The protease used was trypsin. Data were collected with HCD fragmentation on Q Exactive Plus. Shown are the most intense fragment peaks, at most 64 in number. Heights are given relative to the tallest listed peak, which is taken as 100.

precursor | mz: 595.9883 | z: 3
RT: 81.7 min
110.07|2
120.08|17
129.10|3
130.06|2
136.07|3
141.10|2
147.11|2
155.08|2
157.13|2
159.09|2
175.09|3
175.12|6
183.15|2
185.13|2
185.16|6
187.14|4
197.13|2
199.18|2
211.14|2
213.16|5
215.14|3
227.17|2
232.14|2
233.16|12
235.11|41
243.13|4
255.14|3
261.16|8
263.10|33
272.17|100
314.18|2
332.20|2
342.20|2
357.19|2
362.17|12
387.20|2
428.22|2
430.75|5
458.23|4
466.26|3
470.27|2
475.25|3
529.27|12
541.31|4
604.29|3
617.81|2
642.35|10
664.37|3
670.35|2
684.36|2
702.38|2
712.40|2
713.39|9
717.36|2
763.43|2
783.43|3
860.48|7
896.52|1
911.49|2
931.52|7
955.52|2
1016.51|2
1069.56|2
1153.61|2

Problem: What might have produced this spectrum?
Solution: DFVLELNK(gg)ALAADPR (99%)

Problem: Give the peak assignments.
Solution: 272.17: y2 | 235.11: a2 | 263.10: b2 | 120.08: imm F | 529.27: y5 | 362.17: b3 | 642.35: y6 | 713.39: y7 | 175.12: y1 | 185.16: VL-CO internal | 213.16: VL internal | 541.31: LNK(gg)A internal | 243.13: LE internal | 458.23: y4 | 215.14: LE-CO internal | 604.29: b5 | 255.14: y2-NH3 | 475.25: b4 | 428.22: NK(gg)A internal | 185.13: AL internal | 342.20: VLE internal | 470.27: LNK(gg) internal | 1069.56: y9 | 955.52: y8 | 157.13: AL-CO internal | 387.20: y3 | 357.19: NK(gg) internal | 314.18: K(gg)A internal

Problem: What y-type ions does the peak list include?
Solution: y1, y2, y3, y4, y5, y6, y7, y8 and y9.